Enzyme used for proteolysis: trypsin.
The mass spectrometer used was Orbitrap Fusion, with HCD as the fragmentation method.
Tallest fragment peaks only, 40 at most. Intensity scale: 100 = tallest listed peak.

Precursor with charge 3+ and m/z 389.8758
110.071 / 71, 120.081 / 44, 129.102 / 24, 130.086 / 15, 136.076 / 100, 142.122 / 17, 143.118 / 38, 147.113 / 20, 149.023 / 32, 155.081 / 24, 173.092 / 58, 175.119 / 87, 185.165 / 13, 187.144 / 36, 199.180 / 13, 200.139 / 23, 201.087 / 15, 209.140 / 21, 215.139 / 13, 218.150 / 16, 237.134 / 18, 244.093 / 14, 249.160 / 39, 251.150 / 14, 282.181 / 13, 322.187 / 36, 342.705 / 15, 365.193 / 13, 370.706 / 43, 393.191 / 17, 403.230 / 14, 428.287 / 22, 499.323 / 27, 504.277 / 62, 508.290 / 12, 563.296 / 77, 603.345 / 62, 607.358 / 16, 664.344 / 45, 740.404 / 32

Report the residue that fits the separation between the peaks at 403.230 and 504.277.
Taking the difference yields 101.047, in agreement with threonine (T), residue mass 101.048.

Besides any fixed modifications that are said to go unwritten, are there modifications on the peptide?
None.

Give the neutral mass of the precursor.
Evaluating 3 × (m/z − 1.00728) gives 1166.606 Da.

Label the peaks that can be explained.
175.12 = y1, 403.23 = y3, 504.28 = y4, 603.35 = y5, 740.40 = y6, 370.71 = y6++, 201.09 = b2, 664.34 = b6, 173.09 = a2, 365.19 = int(NLH), 110.07 = imm(H)

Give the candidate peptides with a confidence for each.
AENLHVTLDR
Conf.: 99%

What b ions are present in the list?
b2 and b6.

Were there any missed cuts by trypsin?
None were missed.

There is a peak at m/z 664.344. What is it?
m/z: 664.344 | Ion: b6 | Description: the first 6 residues (AENLHV), charge 1+

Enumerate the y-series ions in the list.
y1, y3, y4, y5 and y6.